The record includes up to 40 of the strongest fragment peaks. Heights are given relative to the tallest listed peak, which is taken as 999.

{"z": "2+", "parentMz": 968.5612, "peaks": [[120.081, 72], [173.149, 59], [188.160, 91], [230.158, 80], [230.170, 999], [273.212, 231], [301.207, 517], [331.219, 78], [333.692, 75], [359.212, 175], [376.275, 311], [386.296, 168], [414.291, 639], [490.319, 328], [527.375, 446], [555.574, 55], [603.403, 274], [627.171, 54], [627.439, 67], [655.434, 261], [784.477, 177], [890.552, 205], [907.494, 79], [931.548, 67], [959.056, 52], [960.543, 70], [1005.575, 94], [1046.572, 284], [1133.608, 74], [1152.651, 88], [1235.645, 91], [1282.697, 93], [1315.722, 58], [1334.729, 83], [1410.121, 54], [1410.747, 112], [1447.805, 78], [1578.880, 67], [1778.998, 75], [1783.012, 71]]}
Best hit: (tmt)-ALLQEFDSTVLNK(tmt) (confidence 0.99)
Elemental formula: C82[13C]8H148N18[15N]2O26
Theoretical neutral mass: 1935.1083 Da
Mass error: -0.2 ppm
Backbone bonds with an ion: 11 of 12
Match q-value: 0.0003
Neutral mass: 1935.108 Da
Peak annotations: 230.170: cleaved tag | 414.291: b2 | 301.207: b1 | 527.375: b3 | 490.319: y2 | 376.275: y1 | 1046.572: b7 | 603.403: y3 | 655.434: b4 | 273.212: a1 | 890.552: y6 | 784.477: b5 | 386.296: a2 | 1005.575: y7 | 1152.651: y8 | 1133.608: b8 | 120.081: F immonium | 627.439: a4 | 931.548: b6

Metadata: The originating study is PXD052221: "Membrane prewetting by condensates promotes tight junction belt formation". The sample comes from Canis lupus familiaris. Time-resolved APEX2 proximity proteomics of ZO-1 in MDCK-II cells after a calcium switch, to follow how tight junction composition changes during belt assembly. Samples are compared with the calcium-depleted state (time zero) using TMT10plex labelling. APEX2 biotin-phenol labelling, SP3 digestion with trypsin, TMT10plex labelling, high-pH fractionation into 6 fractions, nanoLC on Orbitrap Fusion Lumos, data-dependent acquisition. Conditions of this sample: strain: MDCK-II. Digestion enzyme: trypsin. Instrument = Orbitrap Fusion Lumos.